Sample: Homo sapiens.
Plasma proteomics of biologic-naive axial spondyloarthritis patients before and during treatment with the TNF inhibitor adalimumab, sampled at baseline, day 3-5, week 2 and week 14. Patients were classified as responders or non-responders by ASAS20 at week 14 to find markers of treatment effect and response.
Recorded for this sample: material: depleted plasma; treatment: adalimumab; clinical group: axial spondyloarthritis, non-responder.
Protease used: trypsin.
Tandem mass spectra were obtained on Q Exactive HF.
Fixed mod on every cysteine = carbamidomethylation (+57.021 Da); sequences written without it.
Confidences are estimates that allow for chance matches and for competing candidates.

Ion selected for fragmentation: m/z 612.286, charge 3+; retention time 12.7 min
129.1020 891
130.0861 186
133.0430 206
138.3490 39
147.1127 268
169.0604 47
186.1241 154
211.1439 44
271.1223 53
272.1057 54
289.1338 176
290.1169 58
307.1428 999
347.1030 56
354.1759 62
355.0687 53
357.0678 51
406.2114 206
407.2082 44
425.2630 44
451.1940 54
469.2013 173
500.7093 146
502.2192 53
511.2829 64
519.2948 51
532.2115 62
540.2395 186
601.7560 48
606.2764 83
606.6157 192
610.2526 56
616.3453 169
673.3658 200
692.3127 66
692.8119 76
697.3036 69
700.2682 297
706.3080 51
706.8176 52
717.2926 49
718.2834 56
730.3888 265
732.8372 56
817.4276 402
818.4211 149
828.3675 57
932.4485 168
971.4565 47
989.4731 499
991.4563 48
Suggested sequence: EGGKDACKGDSGGPLVCK (confident)
Mods: only the fixed ones
Formula: C73H123N23O28S2
Cleavages seen: 11 of 17
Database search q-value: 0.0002
Organism: Homo sapiens
Residues whose order the peaks leave open: E1-C7
Explained peaks: 129.10 [y1-18]; 130.09 [y1-17]; 133.04 [immonium C(cam)]; 147.11 [y1]; 169.06 [b2-18]; 186.12 [internal-GK]; 211.14 [internal-PL]; 289.13 [y2-18]; 290.12 [y2-17]; 307.14 [y2]; 347.10 [internal-DAC]; 354.18 [b4-18]; 406.21 [y3]; 469.20 [b5-18]; 500.71 [b10-18^2]; 519.29 [y4]; 540.24 [b6-18]; 606.28 [precursor-18^3]; 610.25 [b13^2]; 616.35 [y5]; 673.37 [y6]; 700.27 [b7-18]; 718.28 [b7]; 730.39 [y7]; 817.43 [y8]; 828.37 [b8-18]; 932.45 [y9]; 971.46 [y10-18]; 989.47 [y10]